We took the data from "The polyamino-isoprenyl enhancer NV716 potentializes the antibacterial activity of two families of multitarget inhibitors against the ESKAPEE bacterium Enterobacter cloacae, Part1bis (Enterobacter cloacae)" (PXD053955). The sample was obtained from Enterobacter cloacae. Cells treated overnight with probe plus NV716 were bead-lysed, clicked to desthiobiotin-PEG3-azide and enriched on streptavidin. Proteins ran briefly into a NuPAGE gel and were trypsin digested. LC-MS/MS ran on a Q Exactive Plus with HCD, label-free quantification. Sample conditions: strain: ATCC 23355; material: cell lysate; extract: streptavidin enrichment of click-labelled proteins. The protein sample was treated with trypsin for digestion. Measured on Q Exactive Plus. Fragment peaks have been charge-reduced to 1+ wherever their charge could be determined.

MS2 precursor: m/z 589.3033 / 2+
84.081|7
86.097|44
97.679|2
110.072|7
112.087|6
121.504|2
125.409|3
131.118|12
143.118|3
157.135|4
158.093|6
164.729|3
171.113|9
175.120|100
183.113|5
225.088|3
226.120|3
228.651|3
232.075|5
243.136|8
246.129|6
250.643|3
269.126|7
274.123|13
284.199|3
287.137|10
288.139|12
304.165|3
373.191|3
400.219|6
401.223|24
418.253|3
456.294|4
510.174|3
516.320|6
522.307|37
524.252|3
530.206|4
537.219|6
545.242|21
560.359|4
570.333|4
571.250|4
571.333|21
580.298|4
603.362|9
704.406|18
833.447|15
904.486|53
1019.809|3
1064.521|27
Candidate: IC(cam)AETGK(cam)SVR
Certainty: more likely than not, 70%
Lower-ranked matches: other [less likely, 30%]
Precursor neutral mass: 1176.592 Da
Fragment matches: 86.097 -> immonium L/I, 112.087 -> immonium R-17, 158.093 -> y(1)-17, 175.120 -> y(1), 232.075 -> int. C(cam)A, 246.129 -> a(2), 274.123 -> b(2), 524.252 -> y(9)-17^2, 580.298 -> parent-18^2, 603.362 -> y(5), 704.406 -> y(6), 833.447 -> y(7), 904.486 -> y(8), 1064.521 -> y(9)